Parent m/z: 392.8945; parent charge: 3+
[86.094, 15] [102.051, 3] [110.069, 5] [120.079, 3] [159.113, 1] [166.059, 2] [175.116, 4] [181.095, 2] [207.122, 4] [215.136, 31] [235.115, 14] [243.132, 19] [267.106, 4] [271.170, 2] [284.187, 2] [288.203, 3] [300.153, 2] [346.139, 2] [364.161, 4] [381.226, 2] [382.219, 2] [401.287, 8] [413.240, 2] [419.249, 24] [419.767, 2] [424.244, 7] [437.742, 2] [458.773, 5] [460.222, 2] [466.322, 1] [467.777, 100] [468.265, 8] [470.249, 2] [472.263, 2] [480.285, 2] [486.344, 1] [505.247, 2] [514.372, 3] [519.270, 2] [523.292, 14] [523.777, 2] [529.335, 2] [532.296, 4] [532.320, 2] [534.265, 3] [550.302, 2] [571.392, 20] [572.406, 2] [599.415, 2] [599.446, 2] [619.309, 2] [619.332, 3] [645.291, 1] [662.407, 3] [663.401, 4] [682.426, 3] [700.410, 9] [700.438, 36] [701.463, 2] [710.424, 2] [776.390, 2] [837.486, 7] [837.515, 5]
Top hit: LEPHEGLLLR
Confidence: very high, 99%
Chemical formula: C53H89N15O15 | Bonds covered: 9 of 9 | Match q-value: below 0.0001 | Organism: Homo sapiens | Observed mass: 1175.662 Da | Order taken from the database: none
Annotated peaks: 86.094 [imm. L/I], 110.069 [imm. H], 175.116 [y1], 215.136 [a2], 243.132 [b2], 267.106 [int(HE)], 288.203 [y2], 300.153 [int(EGL)], 364.161 [int(EPH)], 401.287 [y3], 413.240 [int(EGLL)], 419.249 [y7(2+)], 458.773 [y8-H2O(2+)], 467.777 [y8(2+)], 514.372 [y4], 523.292 [y9-H2O(2+)], 523.777 [y9-NH3(2+)], 532.296 [y9(2+)], 534.265 [int(PHEGL)], 571.392 [y5], 645.291 [b6-H2O], 682.426 [y6-H2O], 700.438 [y6], 776.390 [b7], 837.486 [y7]

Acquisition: Biological source: Homo sapiens. Recorded for this sample: material: induced pluripotent stem cells; strain: 32R1-P32. Proteins were cut into peptides with trypsin. The mass spectrometer was TripleTOF 5600.